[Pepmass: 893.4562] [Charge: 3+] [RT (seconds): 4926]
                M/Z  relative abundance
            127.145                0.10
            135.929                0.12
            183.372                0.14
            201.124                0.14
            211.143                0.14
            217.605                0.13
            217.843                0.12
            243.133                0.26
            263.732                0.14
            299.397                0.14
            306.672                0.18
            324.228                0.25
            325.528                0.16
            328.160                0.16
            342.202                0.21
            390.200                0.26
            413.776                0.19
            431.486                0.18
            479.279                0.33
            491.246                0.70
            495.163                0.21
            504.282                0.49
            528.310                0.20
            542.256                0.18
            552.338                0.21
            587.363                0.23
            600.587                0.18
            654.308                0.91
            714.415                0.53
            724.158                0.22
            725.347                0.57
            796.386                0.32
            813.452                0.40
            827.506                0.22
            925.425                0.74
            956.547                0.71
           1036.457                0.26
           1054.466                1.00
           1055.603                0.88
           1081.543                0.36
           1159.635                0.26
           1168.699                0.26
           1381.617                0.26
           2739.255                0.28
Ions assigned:
- LP internal, 211.143
- IE internal, 243.133
- LPI internal, 324.228
- GGNV internal, 328.160
- IEV internal, 342.202
- y4, 390.200
- y5, 491.246
- b4, 504.282
- b9++, 528.310
- PIIEV internal, 552.338
- y6, 654.308
- b6, 714.415
- y7, 725.347
- y8, 796.386
- b7, 827.506
- y9, 925.425
- b8, 956.547
- y10-H2O, 1036.457
- y10, 1054.466
- b9, 1055.603
- b10, 1168.699
- y14, 1381.617
Possible identities:
- KFDLPIIEVIEGGNVEEAAYTGEGK: very strong
Molecular formula: C120H188N28O41
Calculated mass: 2677.3487 Da
Precursor error: -0.7 ppm
Share of listed intensity explained: 69%
Backbone bonds with an ion: 14 of 24
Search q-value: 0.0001
Protein match: Leucine--tRNA ligase (leuS, P67512)
Protein's organism: Staphylococcus aureus
Measured neutral mass: 2677.347 Da
Order not fixed by the main ion series: K1-L4, P5-I6, G12-V15, G22-K25

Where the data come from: Sample species: Staphylococcus aureus. The sample: extract: insoluble protein fraction, trypsin digest. Enzyme: trypsin. Instrument | Q Exactive.